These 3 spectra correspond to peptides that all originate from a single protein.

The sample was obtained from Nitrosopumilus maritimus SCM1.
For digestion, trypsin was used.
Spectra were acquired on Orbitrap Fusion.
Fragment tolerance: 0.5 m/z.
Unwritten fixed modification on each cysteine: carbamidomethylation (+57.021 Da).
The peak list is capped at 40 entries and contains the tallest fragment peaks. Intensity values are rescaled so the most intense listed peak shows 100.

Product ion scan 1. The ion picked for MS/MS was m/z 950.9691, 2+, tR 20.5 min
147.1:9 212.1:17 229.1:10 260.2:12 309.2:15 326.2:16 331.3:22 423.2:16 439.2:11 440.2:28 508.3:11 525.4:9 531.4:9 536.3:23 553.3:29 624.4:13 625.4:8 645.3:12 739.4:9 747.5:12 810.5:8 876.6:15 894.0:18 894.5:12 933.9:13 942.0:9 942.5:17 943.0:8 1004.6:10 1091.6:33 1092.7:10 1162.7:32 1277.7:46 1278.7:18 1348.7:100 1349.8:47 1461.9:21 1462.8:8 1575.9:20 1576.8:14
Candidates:
- NPNNIADASQESESIAIK (high)
Ion assignments:
ion	m/z
y1	147.1
b2	212.1
y2	260.2
b3-NH3	309.2
b3	326.2
y3	331.3
b4-NH3	423.2
b4	440.2
a5	525.4
y5	531.4
b5-NH3	536.3
b5	553.3
b6	624.4
b7	739.4
y7	747.5
b8	810.5
y8	876.6
y17(2+)	894.0
precursor-H2O(2+)	942.0
y9	1004.6
y10	1091.6
y10 13C	1092.7
y11	1162.7
y12	1277.7
y12 13C	1278.7
y13	1348.7
y13 13C	1349.8
y14	1461.9
y14 13C	1462.8
y15	1575.9
y15 13C	1576.8

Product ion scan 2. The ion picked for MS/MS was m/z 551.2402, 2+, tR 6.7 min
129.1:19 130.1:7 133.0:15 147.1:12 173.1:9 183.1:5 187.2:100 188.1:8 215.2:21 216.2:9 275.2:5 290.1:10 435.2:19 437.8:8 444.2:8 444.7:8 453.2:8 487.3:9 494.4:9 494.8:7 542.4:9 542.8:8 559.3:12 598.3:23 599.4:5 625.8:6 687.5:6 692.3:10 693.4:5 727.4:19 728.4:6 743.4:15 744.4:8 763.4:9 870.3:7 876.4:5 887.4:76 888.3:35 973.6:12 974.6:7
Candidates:
- TLCEYCQK (high)
Ion assignments:
ion	m/z
y1-H2O	129.1
y1	147.1
a2	187.2
b2	215.2
y2	275.2
y3	435.2
y6(2+)	444.7
precursor-H2O(2+)	542.4
y4	598.3
y4 13C	599.4
y5	727.4
y5 13C	728.4
y6-NH3	870.3
y6	887.4
y6 13C	888.3

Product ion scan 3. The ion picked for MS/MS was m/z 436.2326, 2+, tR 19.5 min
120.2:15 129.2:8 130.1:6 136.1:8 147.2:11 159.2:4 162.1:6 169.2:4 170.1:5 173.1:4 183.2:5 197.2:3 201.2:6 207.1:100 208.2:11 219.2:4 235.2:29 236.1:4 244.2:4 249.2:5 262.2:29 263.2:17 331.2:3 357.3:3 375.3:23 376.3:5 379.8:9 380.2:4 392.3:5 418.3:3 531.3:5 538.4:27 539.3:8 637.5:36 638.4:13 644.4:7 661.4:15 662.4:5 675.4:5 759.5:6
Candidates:
- SFVYLDK (high)
Ion assignments:
ion	m/z
immonium F	120.2
y1-H2O	129.2
immonium Y	136.1
y1	147.2
a2	207.1
b2	235.2
y2-H2O	244.2
y2	262.2
y3-H2O	357.3
y3	375.3
y3 13C	376.3
y4	538.4
y4 13C	539.3
y5	637.5
y5 13C	638.4

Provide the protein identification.
Uncharacterized protein (Nmar_1599, A9A617).

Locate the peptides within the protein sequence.
TLCEYCQK (108-115), SFVYLDK (116-122), NPNNIADASQESESIAIK (130-147).

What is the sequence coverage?
Out of 148 residues, 33; that is 22%.